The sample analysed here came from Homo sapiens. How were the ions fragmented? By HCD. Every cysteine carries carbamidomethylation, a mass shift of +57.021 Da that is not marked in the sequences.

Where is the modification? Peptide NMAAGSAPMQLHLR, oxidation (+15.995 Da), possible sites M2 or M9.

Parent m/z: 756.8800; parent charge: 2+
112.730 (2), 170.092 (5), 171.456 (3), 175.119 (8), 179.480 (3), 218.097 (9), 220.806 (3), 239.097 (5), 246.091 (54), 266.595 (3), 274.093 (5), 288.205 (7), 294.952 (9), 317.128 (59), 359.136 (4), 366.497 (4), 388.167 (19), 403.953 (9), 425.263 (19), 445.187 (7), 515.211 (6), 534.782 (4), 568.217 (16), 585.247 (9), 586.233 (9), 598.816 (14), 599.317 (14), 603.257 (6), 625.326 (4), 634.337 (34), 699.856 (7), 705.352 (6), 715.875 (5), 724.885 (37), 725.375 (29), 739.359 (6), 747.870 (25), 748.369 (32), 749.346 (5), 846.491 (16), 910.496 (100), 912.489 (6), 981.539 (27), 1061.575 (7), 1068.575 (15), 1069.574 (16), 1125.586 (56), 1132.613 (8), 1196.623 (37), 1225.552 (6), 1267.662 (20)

The answer is M9, corresponding to NMAAGSAPM[Oxidation]QLHLR. M9 fits b3 at 317.128, y7 at 910.496 and y10 at 1125.586; the alternative, M2, fails to.

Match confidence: 90%
What each peak is: 175.119 y1, 288.205 y2, 425.263 y3, 910.496 y7, 981.539 y8, 1068.575 y9, 534.782 y9^2, 1125.586 y10, 1196.623 y11, 598.816 y11^2, 1267.662 y12, 634.337 y12^2, 699.856 y13^2, 246.091 b2, 317.128 b3, 388.167 b4, 445.187 b5, 603.257 b7, 1225.552 b12, 846.491 y7-CH4SO, 625.326 y12-H2O^2, 585.247 b7-H2O, 586.233 b7-NH3, 218.097 a2, 747.870 p-H2O^2, 748.369 p-NH3^2, 599.317 y11^2 isotope, 1069.574 y9 isotope